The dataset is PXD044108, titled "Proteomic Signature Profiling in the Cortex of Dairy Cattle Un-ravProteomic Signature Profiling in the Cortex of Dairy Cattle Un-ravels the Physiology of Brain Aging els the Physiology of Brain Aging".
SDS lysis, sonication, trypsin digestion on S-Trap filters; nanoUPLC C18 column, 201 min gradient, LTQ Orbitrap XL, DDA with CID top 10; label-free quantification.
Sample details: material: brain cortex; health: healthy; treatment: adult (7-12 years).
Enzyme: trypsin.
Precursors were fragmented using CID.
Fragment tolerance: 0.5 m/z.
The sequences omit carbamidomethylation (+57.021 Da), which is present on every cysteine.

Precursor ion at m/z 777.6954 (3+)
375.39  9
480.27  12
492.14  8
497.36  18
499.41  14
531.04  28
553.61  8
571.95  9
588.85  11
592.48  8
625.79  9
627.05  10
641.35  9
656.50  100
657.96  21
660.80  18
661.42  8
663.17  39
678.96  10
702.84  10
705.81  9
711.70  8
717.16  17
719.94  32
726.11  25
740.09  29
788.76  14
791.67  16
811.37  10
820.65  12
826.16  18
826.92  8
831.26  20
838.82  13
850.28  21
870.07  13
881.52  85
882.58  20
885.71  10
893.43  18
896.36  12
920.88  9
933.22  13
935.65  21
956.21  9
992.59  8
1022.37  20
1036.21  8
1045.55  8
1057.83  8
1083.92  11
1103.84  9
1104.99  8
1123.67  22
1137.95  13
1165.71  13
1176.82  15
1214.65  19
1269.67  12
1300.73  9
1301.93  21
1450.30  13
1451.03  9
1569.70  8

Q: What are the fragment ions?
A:
375.39	y3
656.50	y6
881.52	y8
719.94	y13^2
1036.21	y19^2
663.17	b6
893.43	b8
1022.37	b9
1123.67	b10
726.11	b13^2
838.82	b15^2
935.65	b17^2
588.85	b11-H2O^2
992.59	y18^2 or y9-NH3
882.58	y8 13C

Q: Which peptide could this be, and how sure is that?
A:
#1 MESSDIETETAQQPQPPSVEK 0.99